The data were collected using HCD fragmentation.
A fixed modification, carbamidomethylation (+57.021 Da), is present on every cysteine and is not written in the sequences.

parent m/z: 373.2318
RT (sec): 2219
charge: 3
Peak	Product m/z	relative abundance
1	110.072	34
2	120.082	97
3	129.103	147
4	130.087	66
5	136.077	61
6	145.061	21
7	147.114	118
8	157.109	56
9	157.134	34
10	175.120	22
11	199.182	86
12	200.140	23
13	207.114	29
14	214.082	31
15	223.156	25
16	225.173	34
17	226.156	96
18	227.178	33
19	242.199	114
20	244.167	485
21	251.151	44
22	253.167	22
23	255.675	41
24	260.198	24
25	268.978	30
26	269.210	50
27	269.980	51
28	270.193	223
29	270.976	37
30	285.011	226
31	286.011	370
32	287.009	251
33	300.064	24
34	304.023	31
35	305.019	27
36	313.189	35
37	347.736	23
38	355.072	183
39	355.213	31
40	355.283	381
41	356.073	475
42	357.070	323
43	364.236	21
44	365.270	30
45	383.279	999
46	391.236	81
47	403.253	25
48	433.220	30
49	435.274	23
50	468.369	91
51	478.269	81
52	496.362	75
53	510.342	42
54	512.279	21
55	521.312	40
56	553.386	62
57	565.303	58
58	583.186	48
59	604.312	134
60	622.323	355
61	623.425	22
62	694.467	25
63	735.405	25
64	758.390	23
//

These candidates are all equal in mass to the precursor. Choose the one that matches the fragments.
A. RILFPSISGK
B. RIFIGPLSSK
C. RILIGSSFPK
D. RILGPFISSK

RILIGSSFPK (C). Match counts for b and y ions: 4 for A, 2 for B, 11 for C and 4 for D.

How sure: almost certain
Fragment matches:
  120.082 F immonium
  129.103 y1-H2O
  130.087 y1-NH3
  145.061 int GS
  147.114 y1
  199.182 int IL-CO
  226.156 y2-H2O
  227.178 int IL
  242.199 a2
  244.167 y2
  253.167 b2-NH3
  270.193 b2
  355.283 a3
  365.270 b3-H2O
  383.279 b3
  391.236 y3
  468.369 a4
  478.269 y4
  496.362 b4
  553.386 b5
  565.303 y5
  604.312 y6-H2O
  622.323 y6
  735.405 y7